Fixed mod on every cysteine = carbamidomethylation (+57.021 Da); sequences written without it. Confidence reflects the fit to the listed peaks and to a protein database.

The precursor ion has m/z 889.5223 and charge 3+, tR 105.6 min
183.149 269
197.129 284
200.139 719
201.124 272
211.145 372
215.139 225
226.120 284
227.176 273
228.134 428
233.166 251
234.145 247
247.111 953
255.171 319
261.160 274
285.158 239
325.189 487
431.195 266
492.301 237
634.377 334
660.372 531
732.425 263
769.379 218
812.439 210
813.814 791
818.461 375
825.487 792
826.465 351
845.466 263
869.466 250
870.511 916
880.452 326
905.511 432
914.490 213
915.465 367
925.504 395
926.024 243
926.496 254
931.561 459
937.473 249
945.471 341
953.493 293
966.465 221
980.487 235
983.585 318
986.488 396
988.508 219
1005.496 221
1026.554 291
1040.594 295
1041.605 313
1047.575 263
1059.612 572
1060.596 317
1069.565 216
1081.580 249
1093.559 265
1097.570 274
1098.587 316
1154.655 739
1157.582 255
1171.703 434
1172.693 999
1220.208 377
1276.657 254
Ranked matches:
* NLPPGPTPLPIIGNILQLDLKDISK, 0.90
Chemical formula: C123H208N30O35
Theoretical neutral mass: 2665.5418 Da
Precursor error: +1.2 ppm
Share of listed intensity explained: 29%
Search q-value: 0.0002
Order not fixed by the main ion series: N1-L2, P4-I15, D19-I23, S24-K25
Peak labels:
1172.693 y10
813.814 y23^3
200.139 a2
1059.612 y9
325.189 b3
931.561 y8
1171.703 y22^2
228.134 b2
1220.208 y23^2
818.461 y7
634.377 y11-18^2
1041.605 y9-18
234.145 y2
285.158 int. IGN

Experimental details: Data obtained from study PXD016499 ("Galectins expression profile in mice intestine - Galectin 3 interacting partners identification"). In terms of species, the sample is from Mus musculus. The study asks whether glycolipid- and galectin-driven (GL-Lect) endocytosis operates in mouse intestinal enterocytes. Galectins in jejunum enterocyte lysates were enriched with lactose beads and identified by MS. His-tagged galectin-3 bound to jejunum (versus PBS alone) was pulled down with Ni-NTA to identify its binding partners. Sample details: strain: C57BL/6; material: jejunum enterocytes. The peptides come from proteins digested with trypsin. The fragmentation method was HCD.